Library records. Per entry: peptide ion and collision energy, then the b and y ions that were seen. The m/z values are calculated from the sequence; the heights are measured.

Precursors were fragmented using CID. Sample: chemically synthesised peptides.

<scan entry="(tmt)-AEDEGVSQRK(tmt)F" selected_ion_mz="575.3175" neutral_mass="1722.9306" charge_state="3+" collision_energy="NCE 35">
<peakList>
  <peak moz="301.207" abundance="5" assignment="b1"/>
  <peak moz="340.226" abundance="2" assignment="y3^2"/>
  <peak moz="404.256" abundance="4" assignment="y4^2"/>
  <peak moz="430.250" abundance="14" assignment="b2"/>
  <peak moz="447.772" abundance="4" assignment="y5^2"/>
  <peak moz="497.306" abundance="4" assignment="y6^2"/>
  <peak moz="523.344" abundance="19" assignment="y2"/>
  <peak moz="525.817" abundance="52" assignment="y7^2"/>
  <peak moz="545.277" abundance="98" assignment="b3"/>
  <peak moz="590.338" abundance="100" assignment="y8^2"/>
  <peak moz="601.304" abundance="6" assignment="b9^2"/>
  <peak moz="647.851" abundance="13" assignment="y9^2"/>
  <peak moz="674.319" abundance="30" assignment="b4"/>
  <peak moz="679.445" abundance="1" assignment="y3"/>
  <peak moz="712.373" abundance="15" assignment="y10^2"/>
  <peak moz="731.341" abundance="27" assignment="b5"/>
  <peak moz="830.409" abundance="16" assignment="b6"/>
  <peak moz="894.536" abundance="3" assignment="y5"/>
  <peak moz="917.441" abundance="4" assignment="b7"/>
  <peak moz="993.604" abundance="1" assignment="y6"/>
  <peak moz="1045.500" abundance="1" assignment="b8"/>
</peakList>
</scan>

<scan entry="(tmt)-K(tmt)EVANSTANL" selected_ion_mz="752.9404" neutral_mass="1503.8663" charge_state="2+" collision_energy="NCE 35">
<peakList>
  <peak moz="500.813" abundance="7" assignment="b5^2"/>
  <peak moz="544.329" abundance="6" assignment="b6^2"/>
  <peak moz="587.428" abundance="2" assignment="b1"/>
  <peak moz="594.853" abundance="13" assignment="b7^2"/>
  <peak moz="630.372" abundance="33" assignment="b8^2"/>
  <peak moz="687.393" abundance="100" assignment="b9^2"/>
  <peak moz="716.471" abundance="4" assignment="b2"/>
  <peak moz="815.539" abundance="4" assignment="b3"/>
  <peak moz="886.576" abundance="4" assignment="b4"/>
  <peak moz="1000.619" abundance="4" assignment="b5"/>
  <peak moz="1087.651" abundance="2" assignment="b6"/>
  <peak moz="1188.699" abundance="2" assignment="b7"/>
  <peak moz="1259.736" abundance="3" assignment="b8"/>
</peakList>
</scan>

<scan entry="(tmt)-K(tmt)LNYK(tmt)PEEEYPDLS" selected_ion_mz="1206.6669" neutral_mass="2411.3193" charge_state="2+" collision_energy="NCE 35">
<peakList>
  <peak moz="587.428" abundance="6" assignment="b1"/>
  <peak moz="594.277" abundance="1" assignment="y5"/>
  <peak moz="700.512" abundance="3" assignment="b2"/>
  <peak moz="780.990" abundance="17" assignment="b7^2"/>
  <peak moz="814.555" abundance="6" assignment="b3"/>
  <peak moz="845.511" abundance="26" assignment="b8^2"/>
  <peak moz="910.032" abundance="68" assignment="b9^2"/>
  <peak moz="913.456" abundance="1" assignment="y13^2"/>
  <peak moz="977.618" abundance="36" assignment="b4"/>
  <peak moz="991.564" abundance="55" assignment="b10^2"/>
  <peak moz="1040.090" abundance="6" assignment="b11^2"/>
  <peak moz="1078.458" abundance="6" assignment="y9"/>
  <peak moz="1097.604" abundance="100" assignment="b12^2"/>
  <peak moz="1154.146" abundance="39" assignment="b13^2"/>
  <peak moz="1334.876" abundance="26" assignment="b5"/>
  <peak moz="1435.715" abundance="3" assignment="y10"/>
  <peak moz="1560.972" abundance="2" assignment="b7"/>
  <peak moz="1598.779" abundance="2" assignment="y11"/>
  <peak moz="1690.014" abundance="1" assignment="b8"/>
  <peak moz="1712.822" abundance="2" assignment="y12"/>
  <peak moz="1819.057" abundance="3" assignment="b9"/>
  <peak moz="1825.906" abundance="3" assignment="y13"/>
  <peak moz="1982.120" abundance="3" assignment="b10"/>
</peakList>
</scan>

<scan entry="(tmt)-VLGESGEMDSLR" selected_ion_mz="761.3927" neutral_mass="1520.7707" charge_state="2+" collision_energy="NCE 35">
<peakList>
  <peak moz="288.203" abundance="2" assignment="y2"/>
  <peak moz="329.239" abundance="42" assignment="b1"/>
  <peak moz="375.235" abundance="76" assignment="y3"/>
  <peak moz="375.676" abundance="9" assignment="y6^2"/>
  <peak moz="442.323" abundance="25" assignment="b2"/>
  <peak moz="490.262" abundance="2" assignment="y4"/>
  <peak moz="499.344" abundance="9" assignment="b3"/>
  <peak moz="621.302" abundance="31" assignment="y5"/>
  <peak moz="628.387" abundance="42" assignment="b4"/>
  <peak moz="715.419" abundance="14" assignment="b5"/>
  <peak moz="750.345" abundance="3" assignment="y6"/>
  <peak moz="772.440" abundance="9" assignment="b6"/>
  <peak moz="807.367" abundance="12" assignment="y7"/>
  <peak moz="894.399" abundance="45" assignment="y8"/>
  <peak moz="901.483" abundance="53" assignment="b7"/>
  <peak moz="1023.441" abundance="8" assignment="y9"/>
  <peak moz="1032.523" abundance="12" assignment="b8"/>
  <peak moz="1080.463" abundance="52" assignment="y10"/>
  <peak moz="1147.550" abundance="100" assignment="b9"/>
  <peak moz="1193.547" abundance="65" assignment="y11"/>
  <peak moz="1234.582" abundance="13" assignment="b10"/>
  <peak moz="1347.666" abundance="9" assignment="b11"/>
</peakList>
</scan>

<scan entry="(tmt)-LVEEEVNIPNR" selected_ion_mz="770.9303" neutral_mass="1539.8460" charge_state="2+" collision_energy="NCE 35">
<peakList>
  <peak moz="289.162" abundance="4" assignment="y2"/>
  <peak moz="343.254" abundance="55" assignment="b1"/>
  <peak moz="386.215" abundance="37" assignment="y3"/>
  <peak moz="442.323" abundance="45" assignment="b2"/>
  <peak moz="485.751" abundance="2" assignment="y8^2"/>
  <peak moz="499.299" abundance="16" assignment="y4"/>
  <peak moz="550.273" abundance="1" assignment="y9^2"/>
  <peak moz="571.365" abundance="48" assignment="b3"/>
  <peak moz="599.807" abundance="6" assignment="y10^2"/>
  <peak moz="613.342" abundance="27" assignment="y5"/>
  <peak moz="700.408" abundance="60" assignment="b4"/>
  <peak moz="712.410" abundance="80" assignment="y6"/>
  <peak moz="829.450" abundance="65" assignment="b5"/>
  <peak moz="841.453" abundance="59" assignment="y7"/>
  <peak moz="928.519" abundance="29" assignment="b6"/>
  <peak moz="970.495" abundance="59" assignment="y8"/>
  <peak moz="1042.562" abundance="96" assignment="b7"/>
  <peak moz="1099.538" abundance="68" assignment="y9"/>
  <peak moz="1155.646" abundance="98" assignment="b8"/>
  <peak moz="1198.606" abundance="100" assignment="y10"/>
  <peak moz="1252.699" abundance="4" assignment="b9"/>
  <peak moz="1366.742" abundance="20" assignment="b10"/>
</peakList>
</scan>

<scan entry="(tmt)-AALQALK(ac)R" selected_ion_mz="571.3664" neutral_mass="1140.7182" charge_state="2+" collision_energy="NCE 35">
<peakList>
  <peak moz="175.119" abundance="21" assignment="y1"/>
  <peak moz="265.176" abundance="2" assignment="y4^2"/>
  <peak moz="301.207" abundance="47" assignment="b1"/>
  <peak moz="329.206" abundance="4" assignment="y5^2"/>
  <peak moz="345.224" abundance="11" assignment="y2"/>
  <peak moz="372.244" abundance="52" assignment="b2"/>
  <peak moz="458.309" abundance="12" assignment="y3"/>
  <peak moz="484.311" abundance="3" assignment="b7^2"/>
  <peak moz="485.328" abundance="49" assignment="b3"/>
  <peak moz="529.346" abundance="28" assignment="y4"/>
  <peak moz="613.387" abundance="70" assignment="b4"/>
  <peak moz="657.404" abundance="37" assignment="y5"/>
  <peak moz="684.424" abundance="99" assignment="b5"/>
  <peak moz="770.488" abundance="53" assignment="y6"/>
  <peak moz="797.508" abundance="100" assignment="b6"/>
  <peak moz="841.525" abundance="83" assignment="y7"/>
  <peak moz="967.614" abundance="58" assignment="b7"/>
</peakList>
</scan>

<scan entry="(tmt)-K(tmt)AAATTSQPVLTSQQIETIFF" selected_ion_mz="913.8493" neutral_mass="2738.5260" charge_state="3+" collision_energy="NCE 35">
<peakList>
  <peak moz="313.155" abundance="19" assignment="y2"/>
  <peak moz="501.821" abundance="6" assignment="b6^2"/>
  <peak moz="545.337" abundance="12" assignment="b7^2"/>
  <peak moz="587.428" abundance="6" assignment="b1"/>
  <peak moz="609.366" abundance="75" assignment="b8^2"/>
  <peak moz="657.893" abundance="12" assignment="b9^2"/>
  <peak moz="658.465" abundance="12" assignment="b2"/>
  <peak moz="707.427" abundance="56" assignment="b10^2"/>
  <peak moz="763.969" abundance="75" assignment="b11^2"/>
  <peak moz="769.413" abundance="6" assignment="y6"/>
  <peak moz="800.539" abundance="12" assignment="b4"/>
  <peak moz="814.493" abundance="37" assignment="b12^2"/>
  <peak moz="858.009" abundance="81" assignment="b13^2"/>
  <peak moz="897.472" abundance="6" assignment="y7"/>
  <peak moz="901.587" abundance="6" assignment="b5"/>
  <peak moz="922.038" abundance="12" assignment="b14^2"/>
  <peak moz="986.067" abundance="31" assignment="b15^2"/>
  <peak moz="1042.609" abundance="31" assignment="b16^2"/>
  <peak moz="1107.131" abundance="25" assignment="b17^2"/>
  <peak moz="1112.562" abundance="6" assignment="y9"/>
  <peak moz="1157.655" abundance="19" assignment="b18^2"/>
  <peak moz="1213.610" abundance="100" assignment="y10"/>
  <peak moz="1326.694" abundance="12" assignment="y11"/>
  <peak moz="1522.815" abundance="19" assignment="y13"/>
</peakList>
</scan>

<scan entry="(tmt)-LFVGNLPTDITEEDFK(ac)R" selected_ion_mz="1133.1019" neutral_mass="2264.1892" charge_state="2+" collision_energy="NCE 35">
<peakList>
  <peak moz="343.254" abundance="18" assignment="b1"/>
  <peak moz="490.323" abundance="31" assignment="b2"/>
  <peak moz="492.293" abundance="36" assignment="y3"/>
  <peak moz="589.391" abundance="12" assignment="b3"/>
  <peak moz="607.320" abundance="12" assignment="y4"/>
  <peak moz="646.413" abundance="7" assignment="b4"/>
  <peak moz="736.362" abundance="5" assignment="y5"/>
  <peak moz="760.456" abundance="59" assignment="b5"/>
  <peak moz="810.399" abundance="5" assignment="y13^2"/>
  <peak moz="865.405" abundance="6" assignment="y6"/>
  <peak moz="873.540" abundance="57" assignment="b6"/>
  <peak moz="888.444" abundance="3" assignment="y15^2"/>
  <peak moz="966.453" abundance="16" assignment="y7"/>
  <peak moz="970.592" abundance="6" assignment="b7"/>
  <peak moz="1079.537" abundance="51" assignment="y8"/>
  <peak moz="1186.667" abundance="54" assignment="b9"/>
  <peak moz="1295.611" abundance="3" assignment="y10"/>
  <peak moz="1299.751" abundance="12" assignment="b10"/>
  <peak moz="1392.664" abundance="100" assignment="y11"/>
  <peak moz="1505.748" abundance="14" assignment="y12"/>
  <peak moz="1529.841" abundance="12" assignment="b12"/>
  <peak moz="1619.791" abundance="17" assignment="y13"/>
  <peak moz="1658.884" abundance="9" assignment="b13"/>
  <peak moz="1676.813" abundance="37" assignment="y14"/>
  <peak moz="1773.911" abundance="34" assignment="b14"/>
  <peak moz="1775.881" abundance="26" assignment="y15"/>
  <peak moz="1922.949" abundance="27" assignment="y16"/>
</peakList>
</scan>